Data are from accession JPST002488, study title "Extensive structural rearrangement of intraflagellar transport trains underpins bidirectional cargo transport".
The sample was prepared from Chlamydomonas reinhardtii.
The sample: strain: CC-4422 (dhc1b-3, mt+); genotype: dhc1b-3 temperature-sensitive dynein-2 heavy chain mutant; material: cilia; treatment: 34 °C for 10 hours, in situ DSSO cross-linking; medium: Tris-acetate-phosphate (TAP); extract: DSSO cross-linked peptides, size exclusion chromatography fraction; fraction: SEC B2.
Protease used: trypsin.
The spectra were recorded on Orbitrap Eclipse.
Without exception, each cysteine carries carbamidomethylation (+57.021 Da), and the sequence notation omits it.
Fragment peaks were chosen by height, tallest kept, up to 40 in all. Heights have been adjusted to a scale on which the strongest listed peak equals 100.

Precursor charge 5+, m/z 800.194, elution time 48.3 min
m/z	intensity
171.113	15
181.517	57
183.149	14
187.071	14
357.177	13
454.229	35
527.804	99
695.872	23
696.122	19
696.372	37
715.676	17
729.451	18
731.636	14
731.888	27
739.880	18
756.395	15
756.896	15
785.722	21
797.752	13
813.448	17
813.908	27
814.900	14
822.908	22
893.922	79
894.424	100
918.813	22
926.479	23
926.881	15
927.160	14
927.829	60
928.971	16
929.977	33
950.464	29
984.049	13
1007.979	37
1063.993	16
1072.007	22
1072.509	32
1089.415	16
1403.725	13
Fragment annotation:
357.177 → internal LQD
454.229 → internal PLQD
527.804 → y9++
756.395 → y13++
756.896 → y13++ isotope
813.908 → y14++
822.908 → b16++
893.922 → y15++
894.424 → y15++ isotope
950.464 → y16++
1007.979 → y17++
1072.007 → y18++
1072.509 → y18++ isotope
Assignment: MTTTALQAMANAKPDVPLQDICDNLDDPRDVEIVAR - 60%; alternatively other - 40%